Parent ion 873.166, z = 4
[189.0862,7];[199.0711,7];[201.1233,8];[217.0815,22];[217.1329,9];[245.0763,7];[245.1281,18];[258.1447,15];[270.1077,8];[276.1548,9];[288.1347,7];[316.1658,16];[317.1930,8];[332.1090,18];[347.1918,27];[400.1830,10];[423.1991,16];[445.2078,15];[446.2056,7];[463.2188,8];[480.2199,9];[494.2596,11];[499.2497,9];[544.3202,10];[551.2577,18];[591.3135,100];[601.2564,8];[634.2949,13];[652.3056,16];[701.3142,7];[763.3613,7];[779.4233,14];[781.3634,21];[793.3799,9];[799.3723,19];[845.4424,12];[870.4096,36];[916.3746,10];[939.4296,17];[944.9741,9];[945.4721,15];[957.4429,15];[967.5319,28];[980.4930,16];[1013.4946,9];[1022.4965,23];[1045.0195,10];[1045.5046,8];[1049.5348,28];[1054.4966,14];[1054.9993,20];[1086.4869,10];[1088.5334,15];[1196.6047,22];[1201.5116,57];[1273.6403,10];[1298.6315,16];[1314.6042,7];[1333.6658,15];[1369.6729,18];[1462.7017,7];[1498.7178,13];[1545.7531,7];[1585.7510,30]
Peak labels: {"internal SE-28": 189.0862, "internal SE-18": 199.0711, "internal LS": 201.1233, "internal SE": 217.0815, "internal PF-28": 217.1329, "internal ED": 245.0763, "internal PF": 245.1281, "a3": 258.1447, "internal GDP": 270.1077, "y2": 276.1548, "internal PFA": 316.1658, "internal SED": 332.1090, "y3": 347.1918, "internal QVGD": 400.1830, "b4": 423.1991, "internal PFAE": 445.2078, "b5": 480.2199, "y4": 494.2596, "b6": 551.2577, "y5": 591.3135, "b12^2": 601.2564, "b7-18": 634.2949, "b7": 652.3056, "b14^2": 701.3142, "y7": 763.3613, "y14^2": 779.4233, "b8-18": 781.3634, "b8": 799.3723, "b9": 870.4096, "b10-18": 939.4296, "y17^2": 944.9741, "y17^2 M+1": 945.4721, "b10": 957.4429, "y18^2": 980.4930, "y19^2": 1045.0195, "b11": 1086.4869, "y20^2": 1088.5334, "b12": 1201.5116, "y12": 1273.6403, "b13": 1314.6042}
Best hit: DGIHGATFASEDLSEASEDKRPSVQVGDPFAEK, 0.99
Theoretical neutral mass: 3488.6332 Da; Bond coverage: 20 of 32; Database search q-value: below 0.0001; Source protein: Phosphoribosylformylglycinamidine synthase subunit PurL (purL, Q8KD17); Protein positions: 216-248; Protein's organism: Chlorobaculum tepidum
Probably co-isolated: FGM(+15.99)SAPSSQVM(+15.99)EHFGFTAENIAAR, charge 3, m/z 873.06; its peaks: y3 317.1930, y5 544.3202, y8 845.4424, y10 1049.5348, y11 1196.6047, y12 1333.6658, y13 1462.7017

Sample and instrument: Source species: Chlorobaculum tepidum TLS. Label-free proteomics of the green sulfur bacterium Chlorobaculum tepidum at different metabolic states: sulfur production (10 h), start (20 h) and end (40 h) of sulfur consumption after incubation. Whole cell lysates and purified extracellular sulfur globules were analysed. Sample details: material: whole cell lysate; time: 40 hours post incubation. Digested with trypsin. The experiment used HCD for fragmentation.